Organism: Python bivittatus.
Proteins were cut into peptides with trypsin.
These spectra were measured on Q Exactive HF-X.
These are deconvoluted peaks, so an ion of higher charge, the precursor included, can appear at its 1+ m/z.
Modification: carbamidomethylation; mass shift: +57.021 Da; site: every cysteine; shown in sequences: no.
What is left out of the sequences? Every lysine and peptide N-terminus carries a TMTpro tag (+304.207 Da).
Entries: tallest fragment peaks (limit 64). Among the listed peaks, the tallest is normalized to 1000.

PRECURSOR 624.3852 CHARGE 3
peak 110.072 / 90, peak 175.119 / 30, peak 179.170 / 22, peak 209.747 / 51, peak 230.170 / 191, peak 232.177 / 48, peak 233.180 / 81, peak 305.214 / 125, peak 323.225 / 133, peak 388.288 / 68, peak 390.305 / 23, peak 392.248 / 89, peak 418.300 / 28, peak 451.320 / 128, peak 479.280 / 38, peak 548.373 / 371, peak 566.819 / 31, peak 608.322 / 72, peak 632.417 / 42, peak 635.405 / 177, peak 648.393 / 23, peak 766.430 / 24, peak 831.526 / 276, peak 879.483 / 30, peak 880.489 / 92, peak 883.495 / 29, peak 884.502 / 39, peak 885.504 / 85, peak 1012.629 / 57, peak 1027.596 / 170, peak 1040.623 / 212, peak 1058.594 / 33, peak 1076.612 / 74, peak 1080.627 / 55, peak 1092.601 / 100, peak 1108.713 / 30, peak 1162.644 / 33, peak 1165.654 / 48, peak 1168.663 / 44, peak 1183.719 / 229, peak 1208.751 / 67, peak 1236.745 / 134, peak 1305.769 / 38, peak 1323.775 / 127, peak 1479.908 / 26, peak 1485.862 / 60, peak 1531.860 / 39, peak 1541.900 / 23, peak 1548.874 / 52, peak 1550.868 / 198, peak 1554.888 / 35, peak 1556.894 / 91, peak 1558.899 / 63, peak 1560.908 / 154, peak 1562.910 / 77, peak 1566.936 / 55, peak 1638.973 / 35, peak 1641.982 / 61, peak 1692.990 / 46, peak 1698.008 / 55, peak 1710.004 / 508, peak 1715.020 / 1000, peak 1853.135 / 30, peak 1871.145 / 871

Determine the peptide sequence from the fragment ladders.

The precursor m/z of 624.3852 at charge 3+ translates to a neutral mass of 1870.134 Da.

In the y series, reading runs from the C-terminus and begins at water plus a proton (19.018):
y1 451.320: +432.302 = K(+304.21)
y2 548.373: +97.053 = P
y3 635.405: +87.032 = S
y5 831.526: +196.121 = a gap that could be P + V
y 1479.908: +648.382 = an unresolved gap
Remainder from the last y ion to MH+: 391.23 = S with the terminal +304.21

b series, read from the N-terminus, beginning at a proton (1.007):
b1 392.248: +391.241 = S with the terminal +304.21
b2 479.280: +87.032 = S
b3 608.322: +129.042 = E
b4 1040.623: +432.301 = K(+304.21)
b6 1236.745: +196.122 = a gap that could be P + V
b7 1323.775: +87.030 = S
From the last b ion to the whole peptide (MH+, less water): 529.36 = a gap that could be K(+304.21) + P

Partial sequence: SSEK[196.122 Da]SPK.

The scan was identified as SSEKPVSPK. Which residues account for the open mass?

196.122 Da is PV, whose residues add up to 196.121.
Peptide mass: 1870.135 Da (calculated).

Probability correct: 99%
Marked peaks: 451.320: y1, 548.373: y2, 635.405: y3, 831.526: y5, 632.417: y6++, 1479.908: y8, 392.248: b1, 479.280: b2, 608.322: b3, 1040.623: b4, 1236.745: b6, 1323.775: b7, 1305.769: b7-H2O, 1012.629: a4, 1208.751: a6, 1871.145: parent, 305.214: whole tag